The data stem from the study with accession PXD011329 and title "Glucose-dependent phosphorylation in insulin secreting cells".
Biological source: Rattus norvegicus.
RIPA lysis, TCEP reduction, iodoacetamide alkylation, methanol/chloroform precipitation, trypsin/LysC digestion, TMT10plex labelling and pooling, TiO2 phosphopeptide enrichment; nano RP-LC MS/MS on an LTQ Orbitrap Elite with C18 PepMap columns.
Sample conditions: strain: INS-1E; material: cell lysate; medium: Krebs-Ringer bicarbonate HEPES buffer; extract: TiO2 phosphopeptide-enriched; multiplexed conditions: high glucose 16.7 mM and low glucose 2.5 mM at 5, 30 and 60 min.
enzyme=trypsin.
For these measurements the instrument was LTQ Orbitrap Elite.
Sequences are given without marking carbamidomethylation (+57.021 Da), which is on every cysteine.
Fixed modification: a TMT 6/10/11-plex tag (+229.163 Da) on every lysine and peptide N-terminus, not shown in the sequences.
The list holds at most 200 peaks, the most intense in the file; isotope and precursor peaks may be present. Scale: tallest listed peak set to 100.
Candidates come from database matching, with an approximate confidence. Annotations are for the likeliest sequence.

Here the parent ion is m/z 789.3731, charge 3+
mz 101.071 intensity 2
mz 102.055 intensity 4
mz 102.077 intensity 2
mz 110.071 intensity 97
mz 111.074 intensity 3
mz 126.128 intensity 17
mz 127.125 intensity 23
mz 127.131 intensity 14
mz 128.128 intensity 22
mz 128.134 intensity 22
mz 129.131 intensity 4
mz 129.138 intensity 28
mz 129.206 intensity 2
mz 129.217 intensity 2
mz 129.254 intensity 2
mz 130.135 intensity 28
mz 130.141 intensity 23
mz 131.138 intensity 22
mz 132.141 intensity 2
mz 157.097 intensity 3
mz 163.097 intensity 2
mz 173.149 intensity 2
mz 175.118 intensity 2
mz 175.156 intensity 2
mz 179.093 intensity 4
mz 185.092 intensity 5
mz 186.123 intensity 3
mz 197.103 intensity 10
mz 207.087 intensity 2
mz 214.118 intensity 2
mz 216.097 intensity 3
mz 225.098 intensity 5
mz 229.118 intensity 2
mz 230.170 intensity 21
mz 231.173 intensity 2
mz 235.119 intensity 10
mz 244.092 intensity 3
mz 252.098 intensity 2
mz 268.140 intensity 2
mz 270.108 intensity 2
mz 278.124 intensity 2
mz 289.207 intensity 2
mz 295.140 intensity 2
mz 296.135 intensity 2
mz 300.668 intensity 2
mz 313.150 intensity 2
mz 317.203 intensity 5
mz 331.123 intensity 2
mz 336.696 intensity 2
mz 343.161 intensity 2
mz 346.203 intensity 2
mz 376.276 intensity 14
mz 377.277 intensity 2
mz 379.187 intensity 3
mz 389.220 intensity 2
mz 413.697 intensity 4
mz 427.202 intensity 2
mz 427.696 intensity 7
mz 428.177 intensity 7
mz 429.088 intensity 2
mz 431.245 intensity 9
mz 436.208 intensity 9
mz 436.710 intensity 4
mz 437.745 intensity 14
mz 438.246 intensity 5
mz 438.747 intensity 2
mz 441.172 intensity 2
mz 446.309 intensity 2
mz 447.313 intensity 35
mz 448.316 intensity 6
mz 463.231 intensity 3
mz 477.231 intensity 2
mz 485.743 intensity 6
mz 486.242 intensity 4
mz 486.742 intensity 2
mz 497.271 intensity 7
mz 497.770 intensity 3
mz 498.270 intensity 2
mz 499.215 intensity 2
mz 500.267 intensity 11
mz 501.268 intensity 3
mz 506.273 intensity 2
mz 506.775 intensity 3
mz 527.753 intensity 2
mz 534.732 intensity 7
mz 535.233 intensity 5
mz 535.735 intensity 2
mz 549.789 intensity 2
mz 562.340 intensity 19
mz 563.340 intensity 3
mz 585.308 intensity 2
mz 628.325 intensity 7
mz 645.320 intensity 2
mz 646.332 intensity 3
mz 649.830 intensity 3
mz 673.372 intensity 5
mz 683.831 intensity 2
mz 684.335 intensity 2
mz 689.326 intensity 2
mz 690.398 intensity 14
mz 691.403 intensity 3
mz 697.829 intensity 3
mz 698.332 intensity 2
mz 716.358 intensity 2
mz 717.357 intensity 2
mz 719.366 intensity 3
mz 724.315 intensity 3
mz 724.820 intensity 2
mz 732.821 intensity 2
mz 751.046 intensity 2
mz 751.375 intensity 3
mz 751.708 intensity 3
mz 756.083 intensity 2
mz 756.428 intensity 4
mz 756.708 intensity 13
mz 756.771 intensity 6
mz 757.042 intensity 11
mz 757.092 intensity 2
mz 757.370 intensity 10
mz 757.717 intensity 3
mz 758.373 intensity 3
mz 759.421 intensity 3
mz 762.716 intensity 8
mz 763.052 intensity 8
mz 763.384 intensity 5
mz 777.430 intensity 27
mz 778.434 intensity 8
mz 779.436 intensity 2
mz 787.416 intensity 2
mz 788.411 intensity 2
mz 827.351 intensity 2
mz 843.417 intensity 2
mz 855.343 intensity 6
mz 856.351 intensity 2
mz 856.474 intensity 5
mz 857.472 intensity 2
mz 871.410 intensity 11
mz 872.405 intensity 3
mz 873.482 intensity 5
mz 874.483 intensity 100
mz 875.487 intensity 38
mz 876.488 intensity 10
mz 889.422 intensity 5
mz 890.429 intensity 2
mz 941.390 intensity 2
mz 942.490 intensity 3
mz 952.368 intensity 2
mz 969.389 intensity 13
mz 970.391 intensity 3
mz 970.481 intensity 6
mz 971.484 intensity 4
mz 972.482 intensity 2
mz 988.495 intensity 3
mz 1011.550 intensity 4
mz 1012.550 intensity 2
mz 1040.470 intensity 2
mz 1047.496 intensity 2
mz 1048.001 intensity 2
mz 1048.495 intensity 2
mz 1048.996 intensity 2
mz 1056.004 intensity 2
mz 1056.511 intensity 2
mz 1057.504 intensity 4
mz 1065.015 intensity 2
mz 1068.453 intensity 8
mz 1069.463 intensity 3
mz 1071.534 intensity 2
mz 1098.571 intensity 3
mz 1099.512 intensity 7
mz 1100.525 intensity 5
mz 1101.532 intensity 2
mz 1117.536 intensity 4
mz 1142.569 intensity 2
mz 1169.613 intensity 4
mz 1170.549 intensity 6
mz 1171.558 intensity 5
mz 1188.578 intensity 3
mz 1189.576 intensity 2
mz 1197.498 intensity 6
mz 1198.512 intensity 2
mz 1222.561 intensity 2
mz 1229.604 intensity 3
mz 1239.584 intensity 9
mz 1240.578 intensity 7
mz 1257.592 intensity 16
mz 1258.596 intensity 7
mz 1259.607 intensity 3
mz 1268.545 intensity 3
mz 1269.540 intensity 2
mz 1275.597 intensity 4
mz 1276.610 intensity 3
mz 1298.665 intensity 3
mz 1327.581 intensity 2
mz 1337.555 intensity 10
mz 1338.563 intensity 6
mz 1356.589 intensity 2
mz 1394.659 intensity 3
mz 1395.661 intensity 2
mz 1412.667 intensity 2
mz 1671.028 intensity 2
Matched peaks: 376.276 (y1), 447.313 (y2), 562.340 (y3), 690.398 (y4), 777.430 (y5), 389.220 (y5++), 874.483 (y6), 437.745 (y6++), 1011.550 (y7), 506.273 (y7++), 1098.571 (y8), 549.789 (y8++), 1169.613 (y9), 585.308 (y9++), 1298.665 (y10), 649.830 (y10++), 317.203 (b1), 431.245 (b2), 855.343 (b5), 969.389 (b6), 1068.453 (b7), 1197.498 (b8), 1268.545 (b9), 673.372 (y4-NH3), 336.696 (y4-H2O++), 759.421 (y5-H2O), 856.474 (y6-H2O), 497.271 (y7-H2O++), 500.267 (b3-H3PO4), 628.325 (b4-H3PO4), 871.410 (b6-H3PO4), 952.368 (b6-NH3), 970.481 (b7-H3PO4), 1099.512 (b8-H3PO4), 1170.549 (b9-H3PO4), 1257.592 (b10-H3PO4), 1337.555 (b10-H2O), 1394.659 (b11-H3PO4), 697.829 (b11-H3PO4++), 289.207 (a1), 827.351 (a5), 941.390 (a6), 756.708 (parent-H3PO4+++), 157.097 (internal-PS-CO), 185.092 (internal-PS), 186.123 (internal-NV-CO), 197.103 (internal-SH-CO), 207.087 (internal-SH-H2O), 214.118 (internal-NV), 216.097 (internal-SQ), 225.098 (internal-SH), 229.118 (internal-VE), 235.119 (internal-HP), 244.092 (internal-EN), 278.124 (internal-ASH-H2O), 295.140 (internal-PSQ-H2O), 296.135 (internal-ASH), 313.150 (internal-PSQ), 331.123 (internal-SQD), 343.161 (internal-ENV), 428.177 (internal-PSQD), 499.215 (internal-PSQDA), 101.071 (Q immonium), 102.055 (E immonium), 110.071 (H immonium), 230.170 (tag ion), 126.128 (tag reporter), 127.125 (tag reporter), 127.131 (tag reporter), 128.128 (tag reporter), 128.134 (tag reporter), 129.131 (tag reporter), 129.138 (tag reporter), 130.135 (tag reporter), 130.141 (tag reporter), 131.138 (tag reporter), 111.074 (H immonium isotope), 132.141 (tag reporter isotope), 231.173 (tag ion isotope), 377.277 (y1 isotope), 438.246 (y6++ isotope), 438.747 (y6++ 2nd isotope), 448.316 (y2 isotope), 497.770 (y7-H2O++ isotope), 498.270 (y7-H2O++ 2nd isotope), 501.268 (b3-H3PO4 isotope), 506.775 (y7++ isotope), 563.340 (y3 isotope), 691.403 (y4 isotope), 698.332 (b11-H3PO4++ isotope), 757.042 (parent-H3PO4+++ isotope), 757.370 (parent-H3PO4+++ 2nd isotope), 778.434 (y5 isotope), 779.436 (y5 2nd isotope), 856.351 (b5 isotope), 857.472 (y6-H2O isotope), 875.487 (y6 isotope), 876.488 (y6 2nd isotope), 970.391 (b6 isotope), 971.484 (b7-H3PO4 isotope), 972.482 (b7-H3PO4 2nd isotope), 1012.550 (y7 isotope), 1069.463 (b7 isotope), 1171.558 (b9-H3PO4 isotope), 1198.512 (b8 isotope), 1258.596 (b10-H3PO4 isotope), 1259.607 (b10-H3PO4 2nd isotope), 1269.540 (b9 isotope), 1338.563 (b10-H2O isotope), 1395.661 (b11-H3PO4 isotope)
Ranking:
1. SNS[Phospho]QENVEASHPSQDAK	confident, 98%
Theoretical neutral mass: 2365.0953 Da; Precursor error: +0.9 ppm; Matched intensity: 79%; Bonds covered: 14 of 16; Organism: Rattus norvegicus; Measured neutral mass: 2365.097 Da; Order taken from the database: S3-E5